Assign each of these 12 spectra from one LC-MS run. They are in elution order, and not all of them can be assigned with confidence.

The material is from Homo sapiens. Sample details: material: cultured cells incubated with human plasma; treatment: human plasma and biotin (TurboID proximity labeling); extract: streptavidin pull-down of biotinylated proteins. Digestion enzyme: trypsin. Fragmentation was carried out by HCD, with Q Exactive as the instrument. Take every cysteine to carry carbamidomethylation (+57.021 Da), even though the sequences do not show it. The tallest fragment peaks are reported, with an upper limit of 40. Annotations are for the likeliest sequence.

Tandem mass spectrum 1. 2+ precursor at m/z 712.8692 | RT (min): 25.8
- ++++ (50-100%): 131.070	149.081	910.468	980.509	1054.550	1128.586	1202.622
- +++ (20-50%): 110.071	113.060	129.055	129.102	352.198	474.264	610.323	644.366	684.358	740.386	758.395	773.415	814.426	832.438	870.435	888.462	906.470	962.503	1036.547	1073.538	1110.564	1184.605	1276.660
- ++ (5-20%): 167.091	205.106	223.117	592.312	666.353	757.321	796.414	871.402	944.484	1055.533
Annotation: y4 = 474.264; y6 = 644.366; y7 = 773.415; y8 = 910.468; y9 = 1073.538; b3 = 352.198; y9-H2O = 1055.533; imm. H = 110.071
Sequence: LTHYHEGLPTTR, fairly confident
Elemental formula: C63H97N19O19 | Intensity explained: 18% | Backbone bonds with an ion: 5 of 11 | From protein: Procollagen-lysine,2-oxoglutarate 5-dioxygenase 1 (PLOD1, Q02809) | Protein positions: 704-715 | Order not fixed by the main ion series: L1-H3, G7-L8, P9-R12

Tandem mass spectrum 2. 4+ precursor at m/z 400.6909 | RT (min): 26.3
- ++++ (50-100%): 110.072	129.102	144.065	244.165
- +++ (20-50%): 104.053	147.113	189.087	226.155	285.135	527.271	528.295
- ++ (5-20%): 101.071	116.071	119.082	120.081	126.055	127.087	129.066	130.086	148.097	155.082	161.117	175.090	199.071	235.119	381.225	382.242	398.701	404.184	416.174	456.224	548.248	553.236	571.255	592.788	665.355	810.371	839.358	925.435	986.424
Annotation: y1 = 147.113; y2 = 244.165; y3 = 381.225; y4 = 528.295; y5 = 665.355; y6 2+ = 398.701; y7 = 925.435; y8 2+ = 527.271; y9 2+ = 592.788; b4 = 416.174; y1-H2O = 129.102; y1-NH3 = 130.086; y2-H2O = 226.155; b2-H2O = 199.071; a2 = 189.087; HP internal = 235.119; HF internal = 285.135; MHFH internal = 553.236; imm. Q = 101.071; imm. M = 104.053; imm. H = 110.072; imm. F = 120.081
Sequence: DTQAMKEMHFHPK, confident
Elemental formula: C69H106N20O20S2 | Intensity explained: 71% | Backbone bonds with an ion: 9 of 12 | From protein: Pyruvate carboxylase, mitochondrial (PC, P11498) | Protein positions: 1091-1103 | Order not fixed by the main ion series: D1-A4

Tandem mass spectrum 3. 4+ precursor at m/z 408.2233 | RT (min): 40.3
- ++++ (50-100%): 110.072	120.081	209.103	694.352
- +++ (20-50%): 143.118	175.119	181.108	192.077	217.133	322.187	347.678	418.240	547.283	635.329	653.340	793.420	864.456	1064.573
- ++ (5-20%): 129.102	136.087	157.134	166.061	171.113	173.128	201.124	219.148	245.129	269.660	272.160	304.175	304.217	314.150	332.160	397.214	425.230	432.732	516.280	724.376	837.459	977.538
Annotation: y1 = 175.119; y2 = 322.187; y7 2+ = 425.230; y8 = 977.538; b6 = 653.340; y2-H2O = 304.175; b6-H2O = 635.329; imm. F = 120.081
Sequence: EPLEALKLADLDFR, doubtful

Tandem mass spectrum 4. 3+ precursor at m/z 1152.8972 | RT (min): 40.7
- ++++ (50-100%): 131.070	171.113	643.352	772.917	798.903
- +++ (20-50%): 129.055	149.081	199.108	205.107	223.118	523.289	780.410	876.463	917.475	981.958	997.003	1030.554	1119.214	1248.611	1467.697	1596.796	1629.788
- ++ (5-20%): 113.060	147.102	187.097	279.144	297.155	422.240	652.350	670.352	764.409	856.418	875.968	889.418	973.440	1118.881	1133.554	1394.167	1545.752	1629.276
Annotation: -
Sequence: no confident match

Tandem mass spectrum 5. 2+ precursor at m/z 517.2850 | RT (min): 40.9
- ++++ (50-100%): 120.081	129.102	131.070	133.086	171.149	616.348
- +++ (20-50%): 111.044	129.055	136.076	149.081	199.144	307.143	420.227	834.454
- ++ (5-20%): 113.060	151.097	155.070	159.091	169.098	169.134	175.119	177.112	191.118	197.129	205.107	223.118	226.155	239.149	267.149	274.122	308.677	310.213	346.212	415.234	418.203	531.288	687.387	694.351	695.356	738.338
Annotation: -
Sequence: unassigned

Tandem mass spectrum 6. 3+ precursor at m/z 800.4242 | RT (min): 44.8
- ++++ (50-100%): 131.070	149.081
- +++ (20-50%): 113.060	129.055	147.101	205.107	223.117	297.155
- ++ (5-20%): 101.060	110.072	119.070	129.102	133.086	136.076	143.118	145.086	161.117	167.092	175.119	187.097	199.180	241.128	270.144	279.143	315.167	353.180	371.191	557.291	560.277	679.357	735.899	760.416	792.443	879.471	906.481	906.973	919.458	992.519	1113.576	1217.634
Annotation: -
Sequence: no reliable match

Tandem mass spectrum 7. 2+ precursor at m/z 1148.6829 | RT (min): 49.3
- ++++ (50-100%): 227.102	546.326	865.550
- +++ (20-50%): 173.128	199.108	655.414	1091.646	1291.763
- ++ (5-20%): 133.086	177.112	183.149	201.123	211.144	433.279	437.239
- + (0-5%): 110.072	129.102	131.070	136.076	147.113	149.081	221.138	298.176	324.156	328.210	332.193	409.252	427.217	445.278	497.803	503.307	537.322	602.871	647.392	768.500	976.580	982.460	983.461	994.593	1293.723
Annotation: -
Sequence: unidentified

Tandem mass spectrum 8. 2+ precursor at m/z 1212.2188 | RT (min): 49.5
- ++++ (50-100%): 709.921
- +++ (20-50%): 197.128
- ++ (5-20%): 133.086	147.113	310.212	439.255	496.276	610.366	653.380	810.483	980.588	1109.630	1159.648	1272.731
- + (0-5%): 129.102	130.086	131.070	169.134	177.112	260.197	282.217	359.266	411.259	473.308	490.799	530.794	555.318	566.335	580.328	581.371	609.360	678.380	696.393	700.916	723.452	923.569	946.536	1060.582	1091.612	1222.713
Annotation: -
Sequence: unknown

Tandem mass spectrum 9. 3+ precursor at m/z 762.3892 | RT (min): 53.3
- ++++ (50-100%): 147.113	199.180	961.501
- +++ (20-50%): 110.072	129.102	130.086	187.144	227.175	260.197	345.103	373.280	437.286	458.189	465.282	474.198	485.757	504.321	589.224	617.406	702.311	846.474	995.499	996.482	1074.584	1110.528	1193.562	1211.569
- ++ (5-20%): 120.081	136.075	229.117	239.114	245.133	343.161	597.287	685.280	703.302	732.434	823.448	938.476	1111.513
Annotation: -
Sequence: no peptide assigned

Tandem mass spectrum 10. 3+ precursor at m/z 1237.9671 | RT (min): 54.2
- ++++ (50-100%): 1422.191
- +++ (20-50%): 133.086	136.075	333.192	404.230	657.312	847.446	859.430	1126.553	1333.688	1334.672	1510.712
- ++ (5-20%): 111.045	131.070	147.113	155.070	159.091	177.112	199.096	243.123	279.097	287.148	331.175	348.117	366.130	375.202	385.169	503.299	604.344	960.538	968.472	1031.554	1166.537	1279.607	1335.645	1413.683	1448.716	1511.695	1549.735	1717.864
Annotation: -
Sequence: not identified

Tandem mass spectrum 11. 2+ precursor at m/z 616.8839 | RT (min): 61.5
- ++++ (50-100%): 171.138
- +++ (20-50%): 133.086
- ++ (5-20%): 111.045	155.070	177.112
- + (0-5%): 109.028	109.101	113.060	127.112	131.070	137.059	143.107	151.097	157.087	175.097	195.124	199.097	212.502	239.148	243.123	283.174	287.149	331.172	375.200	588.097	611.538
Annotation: -
Sequence: no peptide assigned

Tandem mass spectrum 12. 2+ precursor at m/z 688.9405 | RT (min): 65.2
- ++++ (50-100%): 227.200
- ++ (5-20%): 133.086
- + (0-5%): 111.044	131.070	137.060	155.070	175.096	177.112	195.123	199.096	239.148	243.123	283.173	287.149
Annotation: -
Sequence: unassigned